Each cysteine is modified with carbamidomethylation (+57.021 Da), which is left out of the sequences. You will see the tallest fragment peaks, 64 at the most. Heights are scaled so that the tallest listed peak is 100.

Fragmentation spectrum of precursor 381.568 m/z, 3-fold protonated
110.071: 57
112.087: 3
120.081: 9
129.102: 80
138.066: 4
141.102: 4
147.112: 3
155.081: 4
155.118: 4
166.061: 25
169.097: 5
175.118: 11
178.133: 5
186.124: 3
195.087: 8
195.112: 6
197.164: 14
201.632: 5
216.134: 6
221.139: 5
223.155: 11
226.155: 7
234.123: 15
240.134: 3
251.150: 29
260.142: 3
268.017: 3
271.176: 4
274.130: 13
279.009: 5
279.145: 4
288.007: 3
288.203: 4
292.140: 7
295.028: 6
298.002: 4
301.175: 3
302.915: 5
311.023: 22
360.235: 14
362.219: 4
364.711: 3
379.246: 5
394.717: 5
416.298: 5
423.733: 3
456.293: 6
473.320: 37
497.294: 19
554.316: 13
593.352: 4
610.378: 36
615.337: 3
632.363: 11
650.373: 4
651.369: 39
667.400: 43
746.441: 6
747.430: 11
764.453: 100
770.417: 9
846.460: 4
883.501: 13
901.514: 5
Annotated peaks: 110.071 -> Imm-H, 112.087 -> Imm-R-NH3, 155.081 -> int. PG, 186.124 -> int. GK, 195.087 -> int. GH, 223.155 -> int. IH-CO, 251.150 -> int. IH, 271.176 -> y2-NH3, 288.203 -> y2, 292.140 -> int. HPG, 301.175 -> y8^3, 362.219 -> b3-NH3, 379.246 -> b3, 416.298 -> y3, 456.293 -> y4-NH3, 473.320 -> y4, 497.294 -> b9-H2O^2, 593.352 -> y5-NH3, 610.378 -> y5, 650.373 -> y6-NH3, 667.400 -> y6, 747.430 -> y7-NH3, 764.453 -> y7, 901.514 -> y8
Proposed sequence: KIHPGHGKRL - 0.99
Modifications: none
Elemental formula: C51H87N19O11
Theoretical neutral mass: 1141.6832 Da
Explained intensity: 51%
Protein: Large ribosomal subunit protein eL24 (rpl-24, O01868)
Location: 12-21
Taxon: Caenorhabditis elegans
Observed mass: 1141.682 Da
Residues the ladder does not order: K1-I2, R9-L10

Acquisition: The analysed material came from Caenorhabditis elegans. Conditions of this sample: strain: syp-4::ha(ie29); gfp::cosa-1(meIs8); genotype: HA-tagged SYP-4, GFP-tagged COSA-1; material: meiotic nuclei from germline; time: young adult (48 hours after L1); medium: peptone-enriched nematode growth medium with E. coli OP50; treatment: bait: anti-HA antibody (SYP-4::HA); extract: anti-HA immunoprecipitation, in-gel digestion. The digest was prepared with chymotrypsin.